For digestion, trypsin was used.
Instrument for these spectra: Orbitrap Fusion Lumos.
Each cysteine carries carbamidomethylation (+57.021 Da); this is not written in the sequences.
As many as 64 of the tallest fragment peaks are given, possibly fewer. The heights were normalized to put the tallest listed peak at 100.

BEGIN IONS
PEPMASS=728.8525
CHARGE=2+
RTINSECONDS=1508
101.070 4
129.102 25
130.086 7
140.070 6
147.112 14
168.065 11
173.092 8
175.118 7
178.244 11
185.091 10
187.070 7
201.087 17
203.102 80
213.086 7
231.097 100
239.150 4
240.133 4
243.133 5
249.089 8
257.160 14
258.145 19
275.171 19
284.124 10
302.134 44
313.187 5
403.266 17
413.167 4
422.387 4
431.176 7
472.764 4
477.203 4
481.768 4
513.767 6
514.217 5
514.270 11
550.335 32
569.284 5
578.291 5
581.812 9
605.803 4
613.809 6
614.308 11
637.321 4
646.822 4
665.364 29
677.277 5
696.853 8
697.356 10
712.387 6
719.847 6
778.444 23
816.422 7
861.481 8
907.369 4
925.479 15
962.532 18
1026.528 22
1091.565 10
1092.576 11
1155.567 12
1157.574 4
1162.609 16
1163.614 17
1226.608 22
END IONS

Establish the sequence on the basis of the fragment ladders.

The 2+ precursor ion, m/z 728.8525, has neutral mass 1455.690 Da.

Beginning at water plus a proton (19.018), read the y ions from the C-terminus:
y1 147.112: +128.094 = K
y2 275.171: +128.059 = Q
y3 403.266: +128.095 = K
y4 550.335: +147.069 = F
y5 665.364: +115.029 = D
y6 778.444: +113.080 = L/I
y7 925.479: +147.035 = M(+15.99)
y8 1026.528: +101.049 = T
y9 1155.567: +129.039 = E
y10 1226.608: +71.041 = A
Subtract the last y ion from the whole peptide (MH+): 230.09 = a gap (could be E + T, or M + V, in either order)

The b series goes from the N-terminus, and its starting value is a proton (1.007):
b2 231.097: +230.090 = a gap (could be E + T, or M + V, in either order)
b3 302.134: +71.037 = A
b4 431.176: +129.042 = E
b? 907.369: +476.193 = a stretch that the mass alone does not identify

Sequence with mass gaps: [230.090]AETM(+15.99)LDFKQK. L is written for L/I.

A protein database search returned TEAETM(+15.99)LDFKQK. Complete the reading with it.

230.090 = TE (calculated 230.090)
The whole peptide comes to 1455.692 Da, against 1455.690 measured.

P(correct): 99%
Annotated peaks: 231.097 -> b2, 203.102 -> a2, 302.134 -> b3, 550.335 -> y4, 665.364 -> y5, 129.102 -> y1-H2O, 778.444 -> y6, 1226.608 -> y10, 1026.528 -> y8, 275.171 -> y2, 258.145 -> y2-NH3, 962.532 -> y8-CH4SO, 201.087 -> int(EA), 403.266 -> y3, 1163.614 -> y10-CH4SO isotope, 1162.609 -> y10-CH4SO, 925.479 -> y7, 147.112 -> y1, 257.160 -> y2-H2O, 1155.567 -> y9, 1092.576 -> y9-CH4SO isotope, 1091.565 -> y9-CH4SO, 697.356 -> parent-CH4SO²⁺ isotope, 284.124 -> b3-H2O, 581.812 -> y10-CH4SO²⁺, 861.481 -> y7-CH4SO, 696.853 -> parent-CH4SO²⁺, 173.092 -> int(EA-CO), 249.089 -> int(TM(+15.99)), 130.086 -> y1-NH3, 213.086 -> b2-H2O, 431.176 -> b4, 613.809 -> y10²⁺, 513.767 -> y8²⁺, 719.847 -> parent-H2O²⁺, 578.291 -> y9²⁺, 514.217 -> b5-H2O, 569.284 -> y9-H2O²⁺, 907.369 -> b8, 481.768 -> y8-CH4SO²⁺, 477.203 -> int(TM(+15.99)LD), 101.070 -> imm Q, 413.167 -> b4-H2O